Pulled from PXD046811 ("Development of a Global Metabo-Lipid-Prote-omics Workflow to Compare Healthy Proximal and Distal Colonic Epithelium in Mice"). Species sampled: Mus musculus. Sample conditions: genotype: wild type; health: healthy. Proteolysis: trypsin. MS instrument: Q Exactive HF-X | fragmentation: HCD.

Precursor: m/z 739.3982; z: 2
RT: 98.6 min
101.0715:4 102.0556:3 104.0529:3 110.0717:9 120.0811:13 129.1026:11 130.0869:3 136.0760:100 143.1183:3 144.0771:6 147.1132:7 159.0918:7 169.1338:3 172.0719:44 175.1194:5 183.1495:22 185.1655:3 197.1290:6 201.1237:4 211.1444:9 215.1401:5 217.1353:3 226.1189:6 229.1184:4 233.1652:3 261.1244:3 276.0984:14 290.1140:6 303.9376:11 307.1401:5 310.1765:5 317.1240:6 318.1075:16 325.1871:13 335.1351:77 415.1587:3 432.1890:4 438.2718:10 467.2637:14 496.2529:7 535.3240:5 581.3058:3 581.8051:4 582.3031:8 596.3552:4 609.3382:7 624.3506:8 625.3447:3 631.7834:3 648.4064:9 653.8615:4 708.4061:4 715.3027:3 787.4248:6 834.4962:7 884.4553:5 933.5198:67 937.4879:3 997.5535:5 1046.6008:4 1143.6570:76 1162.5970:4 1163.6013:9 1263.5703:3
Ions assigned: 101.0715 is Imm-Q, 129.1026 is y1-H2O, 130.0869 is y1-NH3, 136.0760 is Imm-Y, 144.0771 is a2, 147.1132 is y1, 159.0918 is Imm-W, 172.0719 is b2, 183.1495 is int PI-CO, 211.1444 is int PI, 226.1189 is int PQ, 261.1244 is int YP, 307.1401 is a3, 310.1765 is y2, 317.1240 is b3-H2O, 318.1075 is b3-NH3, 325.1871 is int PQV, 335.1351 is b3, 415.1587 is b4-NH3, 432.1890 is b4, 438.2718 is int IPQV, 467.2637 is y7++, 496.2529 is y3, 535.3240 is int PIPQV, 609.3382 is y4, 624.3506 is int PQVLW, 648.4064 is int PIPQVL, 653.8615 is y10++, 708.4061 is y5, 933.5198 is y7, 1046.6008 is y8, 1143.6570 is y9
Candidate: NGYPIPQVLWYK
Reliability: confident, 99%
Close rivals: n/a
Formula: C73H104N16O17
Calculated mass: 1476.7765 Da
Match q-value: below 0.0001
Observed mass: 1476.782 Da
Order not shown by the fragments: N1-G2, P6-Q7